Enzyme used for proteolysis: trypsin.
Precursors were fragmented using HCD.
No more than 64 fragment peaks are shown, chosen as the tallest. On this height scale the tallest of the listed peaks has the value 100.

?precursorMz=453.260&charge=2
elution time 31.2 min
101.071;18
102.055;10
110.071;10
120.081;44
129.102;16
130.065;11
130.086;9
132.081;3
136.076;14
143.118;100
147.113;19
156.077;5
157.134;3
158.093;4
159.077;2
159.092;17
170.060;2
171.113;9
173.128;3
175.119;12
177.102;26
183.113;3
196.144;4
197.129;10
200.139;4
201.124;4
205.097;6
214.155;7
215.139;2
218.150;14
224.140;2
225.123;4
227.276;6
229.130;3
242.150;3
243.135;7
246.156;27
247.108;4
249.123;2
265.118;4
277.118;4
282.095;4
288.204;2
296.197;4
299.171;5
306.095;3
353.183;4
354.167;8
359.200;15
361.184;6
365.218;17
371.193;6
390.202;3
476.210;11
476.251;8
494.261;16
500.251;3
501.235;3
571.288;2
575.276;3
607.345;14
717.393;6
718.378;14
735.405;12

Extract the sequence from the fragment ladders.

Precursor neutral mass is 904.505 Da (m/z 453.260, charge state 2+).

y ions read from the C-terminal end; the starting point is water plus a proton (19.018):
y1 147.113: +128.095 = K
y2 218.150: +71.037 = A
y3 365.218: +147.068 = F
y4 494.261: +129.043 = E
y5 607.345: +113.084 = L/I
y6 735.405: +128.060 = Q
The gap from the last y ion to the whole peptide (MH+) is 170.11, which corresponds to a mass that would fit A + V, or G + L/I

b series read N-terminus first; origin at a proton (1.007):
b2 171.113: +170.106 = a mass that would fit A + V, or G + L/I
b3 299.171: +128.058 = Q

Together the steps give {170.106}QLEFAK, with each open stretch written as its mass. L is written for L/I.

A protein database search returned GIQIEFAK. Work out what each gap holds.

The gap of 170.106 is GI, calculated 170.106.
Total: 904.502 Da calculated, 904.505 Da from the precursor.

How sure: 99%
Annotation: 101.071 is imm(Q); 102.055 is imm(E); 120.081 is imm(F); 129.102 is y1-H2O+; 130.086 is y1-NH3+; 143.118 is a2+; 147.113 is y1+; 171.113 is b2+; 200.139 is y2-H2O+; 201.124 is y2-NH3+; 214.155 is int. IQ-CO; 215.139 is int. IE-CO; 218.150 is y2+; 225.123 is int. IE-H2O; 242.150 is int. IQ; 243.135 is int. IE; 249.123 is int. EF-CO; 277.118 is int. EF; 299.171 is b3+; 353.183 is int. QIE-H2O; 359.200 is y6-H2O++; 365.218 is y3+; 371.193 is int. QIE; 390.202 is int. IEF; 476.251 is y4-H2O+; 494.261 is y4+; 607.345 is y5+; 717.393 is y6-H2O+; 718.378 is y6-NH3+; 735.405 is y6+